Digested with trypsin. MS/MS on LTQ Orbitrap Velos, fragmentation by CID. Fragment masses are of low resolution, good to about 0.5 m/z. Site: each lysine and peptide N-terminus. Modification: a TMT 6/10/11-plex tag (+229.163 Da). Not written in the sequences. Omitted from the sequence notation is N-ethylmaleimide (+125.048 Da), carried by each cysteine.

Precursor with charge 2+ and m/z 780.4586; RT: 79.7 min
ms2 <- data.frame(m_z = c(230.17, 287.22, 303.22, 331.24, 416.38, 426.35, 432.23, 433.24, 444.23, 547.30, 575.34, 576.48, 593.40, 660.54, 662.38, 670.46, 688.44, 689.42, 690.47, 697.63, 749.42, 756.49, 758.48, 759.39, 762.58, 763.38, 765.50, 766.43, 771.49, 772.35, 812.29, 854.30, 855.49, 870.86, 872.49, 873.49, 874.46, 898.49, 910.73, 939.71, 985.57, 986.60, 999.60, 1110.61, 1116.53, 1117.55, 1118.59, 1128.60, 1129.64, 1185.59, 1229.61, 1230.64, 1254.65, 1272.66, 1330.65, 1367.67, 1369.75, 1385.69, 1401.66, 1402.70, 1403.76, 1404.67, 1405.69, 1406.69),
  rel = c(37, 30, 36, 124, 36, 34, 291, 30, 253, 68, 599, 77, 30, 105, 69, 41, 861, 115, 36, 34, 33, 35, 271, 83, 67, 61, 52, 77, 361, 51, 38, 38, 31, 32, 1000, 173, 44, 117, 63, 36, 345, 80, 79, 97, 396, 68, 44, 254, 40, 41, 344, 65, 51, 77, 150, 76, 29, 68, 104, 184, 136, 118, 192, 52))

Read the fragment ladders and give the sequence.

Converting the precursor at m/z 780.4586 (2+) to neutral mass gives 1558.903 Da.

y series from the C-terminal end, starting value H2O + H+ (19.018):
y? 432.23: +413.21 = an unresolved gap
y? 662.38: +230.15 = a mass that would fit D + D, or E + T, or M + V
y? 872.49: +210.11 = a mass that would fit L/I + P
y? 985.57: +113.08 = L/I
y? 1116.53: +130.96 = M
y? 1229.61: +113.08 = L/I
Interval from the last y ion to the full peptide (MH+): 330.30 = T with the terminal +229.16

We read the b series from the N-terminus, starting from a proton (1.007):
b1 331.24: +330.23 = T with the terminal +229.16
b2 444.23: +112.99 = L/I
b3 575.34: +131.11 = M
b4 688.44: +113.10 = L/I
b6 898.49: +210.05 = a mass that would fit L/I + P
b7 999.60: +101.11 = T
b8 1128.60: +129.00 = E
b9 1185.59: +56.99 = G
b10 1272.66: +87.07 = S
b11 1385.69: +113.03 = L/I
End of the b ladder to MH+ - H2O: 156.21 = R

Sequence with mass gaps: TLML<gap 210.05>TEGSLR. Leu and Ile weigh the same, so both are written L.

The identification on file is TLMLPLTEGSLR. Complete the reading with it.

The gap of 210.05 is PL, calculated 210.137.
Its calculated mass is 1558.896 Da, and the precursor gives 1558.903.

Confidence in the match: secure, 99%
Marked peaks: 432.23 = y4 | 662.38 = y6 | 872.49 = y8 | 985.57 = y9 | 1116.53 = y10 | 1229.61 = y11 | 331.24 = b1 | 444.23 = b2 | 575.34 = b3 | 688.44 = b4 | 898.49 = b6 | 999.60 = b7 | 1128.60 = b8 | 1185.59 = b9 | 1272.66 = b10 | 1385.69 = b11 | 758.48 = y7-NH3 | 426.35 = b2-H2O | 670.46 = b4-H2O | 1110.61 = b8-H2O | 1254.65 = b10-H2O | 1367.67 = b11-H2O | 303.22 = a1 | 416.38 = a2 | 547.30 = a3 | 660.54 = a4 | 771.49 = p-H2O^2 | 433.24 = y4 iso1 | 576.48 = b3 iso1 | 689.42 = b4 iso1 | 759.39 = y7-NH3 iso1 | 873.49 = y8 iso1 | 986.60 = y9 iso1 | 1117.55 = y10 iso1 | 1129.64 = b8 iso1 | 1230.64 = y11 iso1